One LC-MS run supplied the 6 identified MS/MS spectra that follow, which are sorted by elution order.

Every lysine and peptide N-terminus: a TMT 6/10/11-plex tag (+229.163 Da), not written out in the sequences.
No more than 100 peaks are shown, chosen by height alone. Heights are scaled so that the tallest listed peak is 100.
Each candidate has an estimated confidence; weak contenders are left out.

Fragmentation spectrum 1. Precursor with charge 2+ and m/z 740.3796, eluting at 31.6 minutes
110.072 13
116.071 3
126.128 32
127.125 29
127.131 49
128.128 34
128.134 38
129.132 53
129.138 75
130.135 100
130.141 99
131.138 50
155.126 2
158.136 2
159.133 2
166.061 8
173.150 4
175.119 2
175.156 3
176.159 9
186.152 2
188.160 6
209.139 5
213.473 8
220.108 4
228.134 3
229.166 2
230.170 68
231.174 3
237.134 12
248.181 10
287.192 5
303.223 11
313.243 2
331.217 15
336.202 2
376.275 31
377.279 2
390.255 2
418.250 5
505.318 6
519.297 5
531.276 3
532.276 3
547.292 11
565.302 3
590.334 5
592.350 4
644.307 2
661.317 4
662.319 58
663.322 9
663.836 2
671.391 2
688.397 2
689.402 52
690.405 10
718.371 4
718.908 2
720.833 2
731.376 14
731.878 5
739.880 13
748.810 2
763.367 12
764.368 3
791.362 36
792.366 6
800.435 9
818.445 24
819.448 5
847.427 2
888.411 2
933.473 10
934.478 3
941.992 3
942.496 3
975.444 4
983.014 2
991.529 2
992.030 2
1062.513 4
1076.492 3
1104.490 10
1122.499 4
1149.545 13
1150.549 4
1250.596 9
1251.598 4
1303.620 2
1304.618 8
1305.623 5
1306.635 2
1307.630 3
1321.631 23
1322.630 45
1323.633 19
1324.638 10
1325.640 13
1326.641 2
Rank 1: TSEDEPSEK
Est. probability: 0.99
Runners-up: none close
Monoisotopic mass: 1478.7506 Da; Bond coverage: 8 of 8; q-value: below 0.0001; Residues the ladder does not order: none
Assigned peaks: reporter 126.128; reporter 127.125; reporter 127.131; reporter 128.128; reporter 128.134; reporter 129.132; reporter 129.138; reporter 130.135; reporter 130.141; reporter 131.138; whole tag 230.170; whole tag M+1 231.174; a1 303.223; b1 331.217; y4-H2O++ 336.202; y1 376.275; y1 M+1 377.279; a2 390.255; b2 418.250; y2 505.318; a3 519.297; b3 547.292; y3 592.350; b4-H2O 644.307; b4 662.319; b4 M+1 663.322; y4-H2O 671.391; y4 689.402; y4 M+1 690.405; precursor-H2O++ 731.376; precursor-H2O++ M+1 731.878; a5 763.367; a5 M+1 764.368; b5 791.362; b5 M+1 792.366; y5-H2O 800.435; y5 818.445; y5 M+1 819.448; b6 888.411; y6 933.473; y6 M+1 934.478; b7 975.444; y7 1062.513; a8 1076.492; b8 1104.490; y8 1149.545; y8 M+1 1150.549

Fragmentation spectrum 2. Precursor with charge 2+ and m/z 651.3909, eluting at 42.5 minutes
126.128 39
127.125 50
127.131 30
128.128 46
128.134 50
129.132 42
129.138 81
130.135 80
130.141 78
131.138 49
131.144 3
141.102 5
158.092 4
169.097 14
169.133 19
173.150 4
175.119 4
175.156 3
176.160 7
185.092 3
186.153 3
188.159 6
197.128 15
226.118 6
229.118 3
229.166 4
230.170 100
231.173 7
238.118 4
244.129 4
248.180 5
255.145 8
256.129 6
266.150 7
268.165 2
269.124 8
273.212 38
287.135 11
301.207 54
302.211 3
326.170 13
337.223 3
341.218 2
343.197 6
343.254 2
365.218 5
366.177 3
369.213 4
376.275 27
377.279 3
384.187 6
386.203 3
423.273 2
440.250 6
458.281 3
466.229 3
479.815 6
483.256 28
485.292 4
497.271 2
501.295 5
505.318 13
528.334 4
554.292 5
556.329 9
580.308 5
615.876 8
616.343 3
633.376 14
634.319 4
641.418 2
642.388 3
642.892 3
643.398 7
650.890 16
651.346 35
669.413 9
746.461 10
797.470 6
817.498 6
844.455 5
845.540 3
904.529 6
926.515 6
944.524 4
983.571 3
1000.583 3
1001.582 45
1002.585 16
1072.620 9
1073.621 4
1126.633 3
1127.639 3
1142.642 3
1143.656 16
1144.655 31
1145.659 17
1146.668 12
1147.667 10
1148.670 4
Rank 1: APSALQEK
Est. probability: 0.99
Runners-up: none close
Monoisotopic mass: 1300.7756 Da; Bond coverage: 7 of 7; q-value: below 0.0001; Residues the ladder does not order: none
Assigned peaks: reporter 126.128; reporter 127.125; reporter 127.131; reporter 128.128; reporter 128.134; reporter 129.132; reporter 129.138; reporter 130.135; reporter 130.141; reporter 131.138; reporter 131.144; whole tag 230.170; whole tag M+1 231.173; internal PSA-H2O 238.118; internal PSA 256.129; a1 273.212; b1 301.207; b1 M+1 302.211; y4-NH3++ 365.218; internal PSAL 369.213; y1 376.275; y1 M+1 377.279; b3 485.292; internal PSALQ 497.271; y7++ 501.295; y2 505.318; a4 528.334; b4 556.329; y3 633.376; a5 641.418; precursor-H2O++ 642.388; precursor-H2O++ M+1 642.892; b5 669.413; y4 746.461; b6 797.470; y5 817.498; y6 904.529; b7 926.515; y7-H2O 983.571; y7 1001.582; y7 M+1 1002.585

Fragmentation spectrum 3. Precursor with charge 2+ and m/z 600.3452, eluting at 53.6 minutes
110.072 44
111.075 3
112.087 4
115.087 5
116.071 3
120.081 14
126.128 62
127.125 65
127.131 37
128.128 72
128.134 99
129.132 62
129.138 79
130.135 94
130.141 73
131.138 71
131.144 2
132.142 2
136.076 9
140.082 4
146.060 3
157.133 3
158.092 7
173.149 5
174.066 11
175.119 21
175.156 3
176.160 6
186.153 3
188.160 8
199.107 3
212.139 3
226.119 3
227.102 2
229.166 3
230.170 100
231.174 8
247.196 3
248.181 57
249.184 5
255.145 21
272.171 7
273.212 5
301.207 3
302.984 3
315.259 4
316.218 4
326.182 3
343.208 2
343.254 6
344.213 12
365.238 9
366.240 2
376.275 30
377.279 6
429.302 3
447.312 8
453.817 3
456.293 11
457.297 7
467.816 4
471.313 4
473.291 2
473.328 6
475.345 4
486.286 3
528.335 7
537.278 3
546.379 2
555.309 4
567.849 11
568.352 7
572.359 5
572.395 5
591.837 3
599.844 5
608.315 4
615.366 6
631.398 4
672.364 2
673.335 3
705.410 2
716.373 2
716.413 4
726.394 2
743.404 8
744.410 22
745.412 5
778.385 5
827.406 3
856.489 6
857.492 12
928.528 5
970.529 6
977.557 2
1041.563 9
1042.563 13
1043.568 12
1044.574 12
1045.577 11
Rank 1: NLASELAPR
Est. probability: 0.99
Runners-up: none close
Monoisotopic mass: 1198.6873 Da; Bond coverage: 8 of 8; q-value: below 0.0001; Residues the ladder does not order: none
Assigned peaks: Imm-R-NH3 112.087; reporter 126.128; reporter 127.125; reporter 127.131; reporter 128.128; reporter 128.134; reporter 129.132; reporter 129.138; reporter 130.135; reporter 130.141; reporter 131.138; reporter 131.144; reporter M+1 132.142; y1-NH3 158.092; y1 175.119; whole tag 230.170; whole tag M+1 231.174; y2-NH3 255.145; y2 272.171; a1 316.218; y3-NH3 326.182; y3 343.208; b1 344.213; a2 429.302; y4 456.293; b3 528.335; precursor-NH3++ 591.837; b4 615.366; y6 672.364; a5 716.413; b5-H2O 726.394; y7 743.404; b5 744.410; b5 M+1 745.412; y8 856.489; b6 857.492; b7 928.528

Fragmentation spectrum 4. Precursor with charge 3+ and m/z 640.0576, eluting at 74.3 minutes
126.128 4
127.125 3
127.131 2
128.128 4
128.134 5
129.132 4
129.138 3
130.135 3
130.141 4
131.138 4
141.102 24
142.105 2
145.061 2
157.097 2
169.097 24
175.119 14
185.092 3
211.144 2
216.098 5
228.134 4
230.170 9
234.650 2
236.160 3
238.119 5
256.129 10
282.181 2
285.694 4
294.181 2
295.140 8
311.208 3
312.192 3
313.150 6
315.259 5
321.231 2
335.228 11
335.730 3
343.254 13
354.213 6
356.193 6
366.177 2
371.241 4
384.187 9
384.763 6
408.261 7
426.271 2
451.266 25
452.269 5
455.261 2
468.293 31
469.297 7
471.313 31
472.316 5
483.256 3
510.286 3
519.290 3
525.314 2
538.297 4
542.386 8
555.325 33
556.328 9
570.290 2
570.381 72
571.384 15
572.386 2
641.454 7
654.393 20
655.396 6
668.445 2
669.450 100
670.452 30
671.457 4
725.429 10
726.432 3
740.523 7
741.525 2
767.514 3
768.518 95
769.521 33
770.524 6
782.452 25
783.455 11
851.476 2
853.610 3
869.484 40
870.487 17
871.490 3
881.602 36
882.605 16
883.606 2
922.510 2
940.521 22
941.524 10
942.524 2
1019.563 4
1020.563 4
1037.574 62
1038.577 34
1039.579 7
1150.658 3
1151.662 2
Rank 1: IQVVVLPASGAVSPPVR
Est. probability: 0.99
Runners-up: none close
Monoisotopic mass: 1917.1614 Da; Bond coverage: 15 of 16; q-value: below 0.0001; Residues the ladder does not order: P15-V16
Assigned peaks: reporter 126.128; reporter 127.125; reporter 127.131; reporter 128.128; reporter 128.134; reporter 129.132; reporter 129.138; reporter 130.135; reporter 130.141; reporter 131.138; internal PA-CO 141.102; internal PA-CO M+1 142.105; internal SG 145.061; internal SP-CO 157.097; internal PA 169.097; y1 175.119; internal SP 185.092; internal LP 211.144; internal ASG 216.098; internal QV 228.134; whole tag 230.170; y4++ 234.650; internal PAS-H2O 238.119; internal PAS 256.129; internal LPA 282.181; internal PPV 294.181; internal PASG 313.150; a1 315.259; b1 343.254; y3-NH3 354.213; y3 371.241; internal PASGA 384.187; internal QVVV 426.271; y4-NH3 451.266; y4-NH3 M+1 452.269; y4 468.293; y4 M+1 469.297; b2 471.313; b2 M+1 472.316; internal PASGAV 483.256; y11-H2O++ 510.286; y11++ 519.290; y5-NH3 538.297; a3 542.386; y5 555.325; y5 M+1 556.328; b3 570.381; b3 M+1 571.384; b3 M+2 572.386; a4 641.454; y6 654.393; y6 M+1 655.396; b4 669.450; b4 M+1 670.452; b4 M+2 671.457; y7 725.429; y7 M+1 726.432; a5 740.523; a5 M+1 741.525; b5 768.518; b5 M+1 769.521; b5 M+2 770.524; y8 782.452; y8 M+1 783.455; y9-H2O 851.476; a6 853.610; y9 869.484; y9 M+1 870.487; y9 M+2 871.490; b6 881.602; b6 M+1 882.605; b6 M+2 883.606; y10-H2O 922.510; y10 940.521; y10 M+1 941.524; y10 M+2 942.524; y11-H2O 1019.563; y11-H2O M+1 1020.563; y11 1037.574; y11 M+1 1038.577; y11 M+2 1039.579; y12 1150.658; y12 M+1 1151.662

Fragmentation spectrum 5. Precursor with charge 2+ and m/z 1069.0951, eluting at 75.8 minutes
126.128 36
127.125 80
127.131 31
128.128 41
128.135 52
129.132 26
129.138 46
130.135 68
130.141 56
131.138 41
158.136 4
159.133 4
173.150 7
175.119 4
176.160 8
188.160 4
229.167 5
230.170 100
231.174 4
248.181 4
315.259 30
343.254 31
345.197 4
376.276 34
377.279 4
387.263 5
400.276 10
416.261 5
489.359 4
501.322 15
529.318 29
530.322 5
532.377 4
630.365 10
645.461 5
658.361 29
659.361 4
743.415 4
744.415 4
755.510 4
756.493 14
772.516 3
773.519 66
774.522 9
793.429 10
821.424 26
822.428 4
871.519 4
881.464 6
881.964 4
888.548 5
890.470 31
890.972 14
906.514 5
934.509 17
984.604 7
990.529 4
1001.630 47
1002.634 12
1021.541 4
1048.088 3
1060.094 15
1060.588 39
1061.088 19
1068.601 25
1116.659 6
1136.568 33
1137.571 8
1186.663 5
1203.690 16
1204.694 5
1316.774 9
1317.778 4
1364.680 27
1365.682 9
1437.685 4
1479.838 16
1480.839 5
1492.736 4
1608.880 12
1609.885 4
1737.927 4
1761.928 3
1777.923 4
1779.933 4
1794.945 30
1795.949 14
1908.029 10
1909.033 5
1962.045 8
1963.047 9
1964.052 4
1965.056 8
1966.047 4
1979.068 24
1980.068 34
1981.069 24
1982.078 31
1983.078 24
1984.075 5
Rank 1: IGEEYISDLDQLRK
Est. probability: 0.99
Runners-up: none close
Monoisotopic mass: 2136.1832 Da; Bond coverage: 13 of 13; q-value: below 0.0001; Residues the ladder does not order: none
Assigned peaks: reporter 126.128; reporter 127.125; reporter 127.131; reporter 128.128; reporter 128.135; reporter 129.132; reporter 129.138; reporter 130.135; reporter 130.141; reporter 131.138; whole tag 230.170; whole tag M+1 231.174; a1 315.259; b1 343.254; y1 376.276; y1 M+1 377.279; b2 400.276; a3 501.322; b3 529.318; b3 M+1 530.322; y2 532.377; a4 630.365; y3 645.461; b4 658.361; b4 M+1 659.361; y4-H2O 755.510; y4-NH3 756.493; y4 773.519; y4 M+1 774.522; a5 793.429; b5 821.424; b5 M+1 822.428; y5-NH3 871.519; b13++ 881.464; b13++ M+1 881.964; y5 888.548; a6 906.514; b6 934.509; y6-NH3 984.604; y6 1001.630; y6 M+1 1002.634; b7 1021.541; precursor-H2O++ 1060.094; precursor-NH3++ 1060.588; precursor-NH3++ M+1 1061.088; y7 1116.659; b8 1136.568; b8 M+1 1137.571; y8-NH3 1186.663; y8 1203.690; y8 M+1 1204.694; y9 1316.774; y9 M+1 1317.778; b10 1364.680; b10 M+1 1365.682; y10 1479.838; y10 M+1 1480.839; b11 1492.736; y11 1608.880; y11 M+1 1609.885; y12 1737.927; b13 1761.928; y13-NH3 1777.923; y13 1794.945; y13 M+1 1795.949

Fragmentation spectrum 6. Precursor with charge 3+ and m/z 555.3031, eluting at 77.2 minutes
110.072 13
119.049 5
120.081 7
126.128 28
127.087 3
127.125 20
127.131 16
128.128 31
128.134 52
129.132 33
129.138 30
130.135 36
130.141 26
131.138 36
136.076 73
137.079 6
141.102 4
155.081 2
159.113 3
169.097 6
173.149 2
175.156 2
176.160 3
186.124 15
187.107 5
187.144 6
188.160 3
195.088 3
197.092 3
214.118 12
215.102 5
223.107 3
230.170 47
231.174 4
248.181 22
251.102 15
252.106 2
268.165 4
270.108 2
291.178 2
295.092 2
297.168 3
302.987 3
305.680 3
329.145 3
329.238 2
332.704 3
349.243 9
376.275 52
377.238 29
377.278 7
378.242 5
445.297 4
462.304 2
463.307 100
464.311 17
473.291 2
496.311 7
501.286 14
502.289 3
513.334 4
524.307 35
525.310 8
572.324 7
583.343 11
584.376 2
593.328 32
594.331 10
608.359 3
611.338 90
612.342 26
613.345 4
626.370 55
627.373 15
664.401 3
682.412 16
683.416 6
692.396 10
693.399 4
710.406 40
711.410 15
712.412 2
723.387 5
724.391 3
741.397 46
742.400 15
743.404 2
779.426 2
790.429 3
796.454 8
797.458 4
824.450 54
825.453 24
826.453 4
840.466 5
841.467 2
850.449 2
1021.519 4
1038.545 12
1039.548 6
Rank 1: FFSVNVDYSK
Est. probability: 0.99
Runners-up: none close
Monoisotopic mass: 1662.9023 Da; Bond coverage: 9 of 9; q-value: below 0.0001; Residues the ladder does not order: none
Assigned peaks: Imm-F 120.081; reporter 126.128; reporter 127.125; reporter 127.131; reporter 128.128; reporter 128.134; reporter 129.132; reporter 129.138; reporter 130.135; reporter 130.141; reporter 131.138; Imm-Y 136.076; Imm-Y M+1 137.079; internal SV-CO 159.113; internal SV-H2O 169.097; internal VN-CO 186.124; internal SV 187.107; internal VN 214.118; internal VD 215.102; internal YS-CO 223.107; whole tag 230.170; whole tag M+1 231.174; internal YS 251.102; internal YS M+1 252.106; internal NVD 329.145; a1 349.243; y1 376.275; b1 377.238; y1 M+1 377.278; b1 M+1 378.242; y2-H2O 445.297; y2 463.307; y2 M+1 464.311; a2 496.311; b2 524.307; b2 M+1 525.310; a3 583.343; b3-H2O 593.328; b3-H2O M+1 594.331; y3-H2O 608.359; b3 611.338; b3 M+1 612.342; b3 M+2 613.345; y3 626.370; y3 M+1 627.373; a4 682.412; a4 M+1 683.416; b4-H2O 692.396; b4-H2O M+1 693.399; b4 710.406; b4 M+1 711.410; b4 M+2 712.412; y4-H2O 723.387; y4-H2O M+1 724.391; y4 741.397; y4 M+1 742.400; y4 M+2 743.404; a5 796.454; a5 M+1 797.458; b5 824.450; b5 M+1 825.453; b5 M+2 826.453; y5 840.466; y5 M+1 841.467; b7-NH3 1021.519; b7 1038.545; b7 M+1 1039.548

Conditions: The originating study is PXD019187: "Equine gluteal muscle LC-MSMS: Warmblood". The specimen is from Equus caballus. Experimental condition: strain: Warmblood; material: gluteus medius muscle; mixed groups: myofibrillar myopathy and control horses in one TMT10 set; extract: RIPA buffer protein extract, tryptic peptides. Enzyme: trypsin. The mass spectrometer used for acquisition was Q Exactive HF.